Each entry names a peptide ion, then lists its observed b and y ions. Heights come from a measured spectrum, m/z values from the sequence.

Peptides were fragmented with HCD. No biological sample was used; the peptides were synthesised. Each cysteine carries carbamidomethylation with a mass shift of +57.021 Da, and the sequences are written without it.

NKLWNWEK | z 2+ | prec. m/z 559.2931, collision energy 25
[147.113,152] y1,
[243.145,394] b2,
[276.155,58] y2,
[356.229,363] b3,
[421.719,6] b6^2,
[438.224,6] y6^2,
[462.235,74] y3,
[502.272,274] y7^2,
[542.309,71] b4,
[576.278,192] y4,
[656.352,23] b5,
[762.357,763] y5,
[842.431,41] b6,
[875.441,1000] y6,
[971.473,98] b7,
[1003.536,8] y7

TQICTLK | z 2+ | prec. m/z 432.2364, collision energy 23
[147.113,103] y1,
[230.114,521] b2,
[260.197,28] y2,
[343.198,55] b3,
[361.245,37] y3,
[381.713,91] y6^2,
[521.275,212] y4,
[634.359,1000] y5,
[762.418,84] y6

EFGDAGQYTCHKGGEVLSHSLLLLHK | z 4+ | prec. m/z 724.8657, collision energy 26
[147.113,296] y1,
[277.118,186] b2,
[284.172,198] y2,
[397.256,62] y3,
[449.167,44] b4,
[480.803,109] y8^2,
[510.340,69] y4,
[590.012,92] y16^3,
[623.424,96] y5,
[630.395,55] y11^2,
[643.356,47] y17^3,
[677.039,185] y18^3,
[731.393,387] y19^3,
[736.508,86] y6,
[751.938,179] y14^2,
[774.079,184] y20^3,
[793.086,1000] y21^3,
[815.986,53] y15^2,
[816.765,425] y22^3,
[823.540,216] y7,
[855.108,184] y23^3,
[874.115,792] y24^3,
[917.450,111] b25^3,
[923.138,54] y25^3,
[1047.631,84] y9,
[1096.586,51] y19^2

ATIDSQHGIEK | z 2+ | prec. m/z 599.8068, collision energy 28
[147.113,142] y1,
[173.092,300] b2,
[276.155,139] y2,
[286.176,16] b3,
[389.239,23] y3,
[399.709,81] y7^2,
[401.203,102] b4,
[446.261,222] y4,
[457.222,209] y8^2,
[488.235,19] b5,
[513.764,743] y9^2,
[526.754,12] b10^2,
[564.288,415] y10^2,
[583.320,248] y5,
[616.294,20] b6,
[711.378,78] y6,
[753.353,74] b7,
[798.410,438] y7,
[810.374,68] b8,
[913.437,1000] y8,
[923.458,138] b9,
[1026.521,509] y9,
[1052.501,174] b10,
[1127.569,28] y10

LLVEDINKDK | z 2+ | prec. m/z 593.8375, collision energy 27
[147.113,88] y1,
[227.175,951] b2,
[262.140,65] y2,
[326.244,130] b3,
[366.698,6] y6^2,
[390.235,44] y3,
[431.219,44] y7^2,
[455.286,35] b4,
[480.753,937] y8^2,
[504.278,101] y4,
[520.785,4] b9^2,
[537.295,501] y9^2,
[570.313,65] b5,
[617.362,157] y5,
[683.397,20] b6,
[732.389,281] y6,
[797.440,4] b7,
[861.431,619] y7,
[960.500,1000] y8,
[1040.562,66] b9,
[1073.584,71] y9

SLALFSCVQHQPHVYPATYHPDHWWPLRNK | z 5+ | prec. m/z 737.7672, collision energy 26
[147.113,63] y1,
[201.123,1000] b2,
[261.156,58] y2,
[272.160,877] b3,
[314.200,225] y5^2,
[385.245,194] b4,
[407.240,42] y6^2,
[450.235,29] y10^3,
[500.280,81] y7^2,
[568.809,121] y8^2,
[627.394,979] y5,
[639.988,74] y15^3,
[674.849,413] y10^2,
[694.343,126] y16^3,
[727.366,81] y17^3,
[743.379,106] y11^2,
[753.370,65] b13^2,
[805.403,85] y19^3,
[813.473,198] y6,
[824.910,56] y12^2,
[850.406,117] b22^3,
[875.434,52] y13^2,
[896.092,171] b23^3,
[959.479,346] y15^2,
[968.480,71] b17^2,
[969.484,89] y23^3,
[1022.828,65] y24^3,
[1041.011,140] y16^2,
[1051.839,97] y25^3,
[1052.496,185] b26^3,
[1207.601,48] y19^2

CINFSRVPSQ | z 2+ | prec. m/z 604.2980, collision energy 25
[147.076,86] y1,
[234.108,23] y2,
[274.122,418] b2,
[331.161,587] y3,
[388.165,217] b3,
[430.230,63] y4,
[439.221,80] b7^2,
[487.747,59] b8^2,
[531.263,59] b9^2,
[535.233,104] b4,
[586.331,81] y5,
[673.363,357] y6,
[778.366,95] b6,
[820.431,267] y7,
[877.435,562] b7,
[934.474,1000] y8,
[1047.558,20] y9,
[1061.520,77] b9